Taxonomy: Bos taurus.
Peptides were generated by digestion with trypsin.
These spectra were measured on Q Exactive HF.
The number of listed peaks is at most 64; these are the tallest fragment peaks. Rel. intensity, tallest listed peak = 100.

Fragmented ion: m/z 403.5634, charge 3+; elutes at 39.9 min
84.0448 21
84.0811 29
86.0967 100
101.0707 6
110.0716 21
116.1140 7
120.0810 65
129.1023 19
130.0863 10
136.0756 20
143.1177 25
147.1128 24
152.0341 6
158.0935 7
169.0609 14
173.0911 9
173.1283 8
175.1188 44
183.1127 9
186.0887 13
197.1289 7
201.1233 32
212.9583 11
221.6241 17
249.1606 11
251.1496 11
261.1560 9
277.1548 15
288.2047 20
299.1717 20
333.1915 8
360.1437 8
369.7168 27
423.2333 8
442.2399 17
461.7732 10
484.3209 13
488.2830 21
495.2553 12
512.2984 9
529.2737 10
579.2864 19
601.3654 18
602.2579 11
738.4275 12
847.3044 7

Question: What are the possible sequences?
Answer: GQTALHIAIER - 0.99

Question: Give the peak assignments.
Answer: 84.0448 is imm E-H2O, 86.0967 is imm L/I, 101.0707 is imm Q, 110.0716 is imm H, 158.0935 is a_2, 169.0609 is b_2-NH3, 175.1188 is y_1, 186.0887 is b_2, 369.7168 is y_6++, 423.2333 is TALH internal, 461.7732 is y_8++, 488.2830 is y_4, 512.2984 is y_9++, 601.3654 is y_5, 738.4275 is y_6

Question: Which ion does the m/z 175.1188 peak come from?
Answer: What appears at m/z 175.1188 is y_1, namely the last residue (R), charge 1+.

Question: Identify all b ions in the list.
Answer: b2.

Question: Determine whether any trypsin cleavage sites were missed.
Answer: Missed sites: 0.